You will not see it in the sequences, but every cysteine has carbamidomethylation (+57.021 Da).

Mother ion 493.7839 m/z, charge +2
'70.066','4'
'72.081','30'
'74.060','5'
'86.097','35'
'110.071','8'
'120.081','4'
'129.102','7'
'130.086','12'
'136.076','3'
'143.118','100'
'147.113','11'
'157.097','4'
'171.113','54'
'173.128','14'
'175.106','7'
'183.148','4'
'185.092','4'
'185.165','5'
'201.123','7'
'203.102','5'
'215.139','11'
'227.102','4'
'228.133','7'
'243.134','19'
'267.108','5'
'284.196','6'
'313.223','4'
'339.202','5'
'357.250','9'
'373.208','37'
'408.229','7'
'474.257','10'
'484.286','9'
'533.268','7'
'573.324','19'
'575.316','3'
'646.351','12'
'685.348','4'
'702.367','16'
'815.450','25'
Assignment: AVLEVTPEK as its M+1 isotope (prob. 90%); alternatively AVGLIETQR (prob. 5%)
Mods: none
Elemental formula: C44H76N10O15
Calculated mass: 984.5492 Da
Backbone bonds with an ion: 6 of 8
Stretches of unproven order: A1-V2, P7-E8
Peak assignments (best match): 70.066 imm P | 72.081 imm V | 74.060 imm T | 86.097 imm L/I | 129.102 y(1)-H2O | 130.086 y(1)-NH3 | 143.118 a(2) | 147.113 y(1) | 171.113 b(2) | 173.128 internal VT-CO | 201.123 internal VT | 215.139 internal LE-CO | 227.102 internal PE | 243.134 internal LE | 284.196 b(3) | 373.208 y(3) | 408.229 y(7)++ | 474.257 y(4) | 573.324 y(5) | 702.367 y(6) | 815.450 y(7)

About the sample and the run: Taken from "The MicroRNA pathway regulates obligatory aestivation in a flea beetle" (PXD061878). The material is from Psylliodes chrysocephalus. The digestion used trypsin. The spectra come from Q Exactive, and fragmentation was by HCD.